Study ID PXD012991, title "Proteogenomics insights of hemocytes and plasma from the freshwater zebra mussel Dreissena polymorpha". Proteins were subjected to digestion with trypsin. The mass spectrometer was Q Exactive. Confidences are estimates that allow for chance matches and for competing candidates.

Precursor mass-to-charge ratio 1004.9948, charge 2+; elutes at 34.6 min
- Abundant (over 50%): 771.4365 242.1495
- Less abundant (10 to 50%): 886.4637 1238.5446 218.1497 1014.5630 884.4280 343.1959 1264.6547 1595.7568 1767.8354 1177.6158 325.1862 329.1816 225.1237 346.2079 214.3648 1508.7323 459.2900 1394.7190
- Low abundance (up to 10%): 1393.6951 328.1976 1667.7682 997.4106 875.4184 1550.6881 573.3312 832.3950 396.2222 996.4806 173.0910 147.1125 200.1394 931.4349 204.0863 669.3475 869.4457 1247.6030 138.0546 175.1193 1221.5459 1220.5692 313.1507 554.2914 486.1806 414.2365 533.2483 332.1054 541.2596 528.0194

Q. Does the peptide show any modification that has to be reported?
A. No, nothing to report.

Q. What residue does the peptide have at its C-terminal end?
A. Lysine, written K.

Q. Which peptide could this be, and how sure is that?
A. LQTASDESYKDPTNLQAK, probability 99%

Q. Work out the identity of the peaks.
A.
771.4365,y7
242.1495,b2
886.4637,y8
1238.5446,b11
218.1497,y2
1014.5630,y9
884.4280,y16(2+)
343.1959,b3
1264.6547,y11
1595.7568,y14
1767.8354,y16
1177.6158,y10
325.1862,b3-H2O
329.1816,y3-NH3
225.1237,b2-NH3
346.2079,y3
1508.7323,y13
459.2900,y4
1393.6951,y12
328.1976,y3-H2O
875.4184,y16-H2O(2+)
1550.6881,b14
573.3312,y5
832.3950,b15(2+)
396.2222,b4-H2O
996.4806,precursor-NH3(2+)
173.0910,int(TA)
147.1125,y1
200.1394,y2-H2O
869.4457,y8-NH3
313.1507,int(PTN)
554.2914,int(PTNLQ)
414.2365,b4

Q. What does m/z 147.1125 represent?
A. At m/z 147.1125: y1, corresponding to the last residue (K), charge 1+.

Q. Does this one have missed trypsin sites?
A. Uncut after K10; total 1.

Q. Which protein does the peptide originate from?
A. Spectrin alpha chain (DPMN_193545, A0A9D4BBQ2), residues 67 to 84.